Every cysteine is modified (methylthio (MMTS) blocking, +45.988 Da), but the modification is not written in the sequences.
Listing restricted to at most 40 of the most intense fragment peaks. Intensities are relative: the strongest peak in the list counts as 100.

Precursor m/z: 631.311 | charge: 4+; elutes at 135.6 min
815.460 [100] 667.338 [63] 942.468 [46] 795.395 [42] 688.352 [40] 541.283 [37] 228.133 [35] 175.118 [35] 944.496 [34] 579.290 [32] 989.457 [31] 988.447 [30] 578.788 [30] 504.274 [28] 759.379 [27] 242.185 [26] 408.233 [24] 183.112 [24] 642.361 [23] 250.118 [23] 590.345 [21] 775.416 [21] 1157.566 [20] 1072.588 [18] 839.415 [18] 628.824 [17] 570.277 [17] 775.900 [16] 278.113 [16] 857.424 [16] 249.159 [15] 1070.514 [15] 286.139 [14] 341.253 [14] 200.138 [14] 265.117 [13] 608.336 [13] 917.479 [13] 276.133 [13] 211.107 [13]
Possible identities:
- INYEWFHCTPIKEPQSGSVIK (prob. 90%)
Mods: only the fixed ones
Elemental formula: C115H172N28O32S2
Protein: Ceramide synthase subunit LIP1 (LIP1, Q03579)
Neutral mass: 2521.215 Da
Order not fixed by the main ion series: I1-N2, Y3-I11, P14-Q15, S16-K21
Fragment annotation: 590.345: y6; 815.460: y8; 408.233: y8²⁺; 944.496: y9; 1072.588: y10; 228.133: b2; 242.185: y2-H2O; 341.253: y3-H2O; 211.107: b2-NH3; 200.138: a2

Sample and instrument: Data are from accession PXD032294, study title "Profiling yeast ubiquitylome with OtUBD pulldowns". The sample derives from Saccharomyces cerevisiae. Experimental condition: material: whole cell lysate, affinity pulldown eluate; medium: YPD; time: mid-exponential phase. The protease here was trypsin. The instrument used was Q Exactive.